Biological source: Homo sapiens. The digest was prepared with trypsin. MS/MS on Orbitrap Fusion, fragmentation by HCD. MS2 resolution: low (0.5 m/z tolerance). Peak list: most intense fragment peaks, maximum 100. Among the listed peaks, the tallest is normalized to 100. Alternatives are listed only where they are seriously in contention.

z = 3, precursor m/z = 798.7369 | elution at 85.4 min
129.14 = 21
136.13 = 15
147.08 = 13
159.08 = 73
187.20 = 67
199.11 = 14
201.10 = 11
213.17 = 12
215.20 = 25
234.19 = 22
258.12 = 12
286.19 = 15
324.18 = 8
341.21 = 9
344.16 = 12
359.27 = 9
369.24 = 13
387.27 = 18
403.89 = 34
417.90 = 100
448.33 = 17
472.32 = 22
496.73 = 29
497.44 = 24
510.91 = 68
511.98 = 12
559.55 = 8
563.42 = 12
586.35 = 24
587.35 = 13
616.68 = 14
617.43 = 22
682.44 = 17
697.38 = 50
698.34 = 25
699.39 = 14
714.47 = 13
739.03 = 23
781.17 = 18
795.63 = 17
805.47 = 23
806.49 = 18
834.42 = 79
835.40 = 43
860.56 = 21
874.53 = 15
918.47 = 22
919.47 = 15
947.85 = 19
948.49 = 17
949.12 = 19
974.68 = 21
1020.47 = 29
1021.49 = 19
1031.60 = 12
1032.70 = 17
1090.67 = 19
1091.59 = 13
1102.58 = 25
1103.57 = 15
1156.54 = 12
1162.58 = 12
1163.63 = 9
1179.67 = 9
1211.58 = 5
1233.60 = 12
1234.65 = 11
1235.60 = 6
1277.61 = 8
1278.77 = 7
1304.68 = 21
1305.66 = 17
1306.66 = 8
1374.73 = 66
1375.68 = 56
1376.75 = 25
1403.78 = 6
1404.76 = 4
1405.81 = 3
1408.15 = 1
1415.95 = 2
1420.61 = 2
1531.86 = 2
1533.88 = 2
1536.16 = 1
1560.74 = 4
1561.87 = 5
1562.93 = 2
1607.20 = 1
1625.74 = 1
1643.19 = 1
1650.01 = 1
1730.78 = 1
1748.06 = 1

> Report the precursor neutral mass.
Neutral mass = 3 × (m/z − 1.00728) = 2393.189 Da.

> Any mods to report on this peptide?
The answer is no.

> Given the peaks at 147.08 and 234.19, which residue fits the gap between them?
Between the peaks lies a gap of 87.11, matching serine (S), for which the residue mass is 87.03.

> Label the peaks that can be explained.
147.08  y1
234.19  y2
448.33  y4
563.42  y5
805.47  y7
918.47  y8
1031.60  y9
1162.58  y10
1277.61  y11
1374.73  y12
1560.74  y13
781.17  y13(2+)
286.19  b2
472.32  b3
697.38  b5
834.42  b6
417.90  b6(2+)
1020.47  b7
510.91  b7(2+)
559.55  b8(2+)
616.68  b9(2+)
682.44  b10(2+)
739.03  b11(2+)
795.63  b12(2+)
258.12  a2
1561.87  a12
129.14  a1 or y1-18
159.08  imm(W)
698.34  b5 M+1
835.40  b6 M+1
919.47  y8 M+1
1021.49  b7 M+1
1163.63  y10 M+1
1278.77  y11 M+1
1375.68  y12 M+1

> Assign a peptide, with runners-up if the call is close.
REWPQHWPDMLIELDTLSK (0.99)

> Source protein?
Exportin-5 (XPO5, Q9HAV4), residues 126 to 144.

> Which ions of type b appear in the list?
b2, b3, b5, b6, b7, b8, b9, b10, b11 and b12.

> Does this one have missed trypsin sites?
Total missed: 1 (after R1).